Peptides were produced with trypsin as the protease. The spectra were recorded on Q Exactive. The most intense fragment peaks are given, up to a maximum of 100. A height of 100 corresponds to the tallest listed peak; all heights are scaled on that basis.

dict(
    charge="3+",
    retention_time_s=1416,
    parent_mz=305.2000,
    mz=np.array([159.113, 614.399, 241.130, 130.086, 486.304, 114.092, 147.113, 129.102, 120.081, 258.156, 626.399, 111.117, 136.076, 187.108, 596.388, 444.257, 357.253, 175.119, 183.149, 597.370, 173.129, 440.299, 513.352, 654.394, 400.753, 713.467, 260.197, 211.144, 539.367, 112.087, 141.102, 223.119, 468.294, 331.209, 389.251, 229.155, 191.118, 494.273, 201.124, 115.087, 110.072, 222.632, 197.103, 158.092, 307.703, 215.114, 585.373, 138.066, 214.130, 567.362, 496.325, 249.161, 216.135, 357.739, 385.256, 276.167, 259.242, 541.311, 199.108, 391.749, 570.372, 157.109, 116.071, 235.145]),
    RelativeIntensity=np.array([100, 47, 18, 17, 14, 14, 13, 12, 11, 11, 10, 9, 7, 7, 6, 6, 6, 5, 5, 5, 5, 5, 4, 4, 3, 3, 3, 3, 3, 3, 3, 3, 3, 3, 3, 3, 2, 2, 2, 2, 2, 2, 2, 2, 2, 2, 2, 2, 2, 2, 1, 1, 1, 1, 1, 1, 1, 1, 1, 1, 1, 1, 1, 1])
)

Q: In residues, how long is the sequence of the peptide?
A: 8 residues.

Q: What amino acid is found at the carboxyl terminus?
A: K (lysine).

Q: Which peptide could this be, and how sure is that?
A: ISVTRPLK
How sure: very high, 99%

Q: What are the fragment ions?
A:
147.11: y1
260.20: y2
357.25: y3
513.35: y4
614.40: y5
307.70: y5^2+
713.47: y6
400.75: y7^2+
201.12: b2
654.39: b6
129.10: y1-H2O
130.09: y1-NH3
496.33: y4-NH3
596.39: y5-H2O
597.37: y5-NH3
391.75: y7-H2O^2+
173.13: a2
626.40: a6
444.26: SVTR internal
468.29: TRPL internal
112.09: imm R-NH3